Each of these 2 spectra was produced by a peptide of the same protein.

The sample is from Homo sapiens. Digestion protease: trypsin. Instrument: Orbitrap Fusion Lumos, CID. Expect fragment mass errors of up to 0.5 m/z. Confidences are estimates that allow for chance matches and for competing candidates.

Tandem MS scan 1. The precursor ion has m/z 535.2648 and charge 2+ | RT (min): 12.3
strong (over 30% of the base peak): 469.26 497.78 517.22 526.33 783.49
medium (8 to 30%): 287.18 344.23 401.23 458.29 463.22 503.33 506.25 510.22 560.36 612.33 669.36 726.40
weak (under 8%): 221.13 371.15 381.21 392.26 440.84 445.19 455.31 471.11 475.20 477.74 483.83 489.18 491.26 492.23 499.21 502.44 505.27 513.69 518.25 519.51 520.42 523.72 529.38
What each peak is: y4 or b1 at 287.18; y5 or b2 at 344.23; y6 or b3 at 401.23; y7 or b4 at 458.29; y9 or b6 at 612.33; y10 or b7 at 669.36; y11 or b8 at 726.40; b9 or y12 at 783.49; parent-H2O++ at 526.33
Proposed peptide: (tmt)-GGGGPGGGGPGGG
Match probability: 99%

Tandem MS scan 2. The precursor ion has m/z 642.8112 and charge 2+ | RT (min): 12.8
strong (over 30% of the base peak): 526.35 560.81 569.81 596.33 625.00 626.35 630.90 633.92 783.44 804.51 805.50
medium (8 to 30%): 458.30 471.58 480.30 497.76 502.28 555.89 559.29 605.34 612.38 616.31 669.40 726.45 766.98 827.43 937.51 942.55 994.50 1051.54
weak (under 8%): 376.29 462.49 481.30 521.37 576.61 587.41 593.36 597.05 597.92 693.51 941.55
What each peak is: y7 at 502.28; y8 at 559.29; y9 at 616.31; y12 at 827.43; y14 at 941.55; b4 at 458.30; b6 at 612.38; b7 at 669.40; b8 at 726.45; b9 at 783.44; b11 at 937.51; b12 at 994.50; b13 at 1051.54; parent-H2O++ at 633.92
Proposed peptide: (tmt)-GGGGPGGGGPGGGSAG
Match probability: 99%

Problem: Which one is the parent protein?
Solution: Far upstream element-binding protein 2 (KHSRP, Q92945).

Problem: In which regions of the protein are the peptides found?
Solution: GGGGPGGGGPGGG (41-53), GGGGPGGGGPGGGSAG (41-56).

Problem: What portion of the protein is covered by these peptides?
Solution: Covered: 16 of 711 residues = 2%.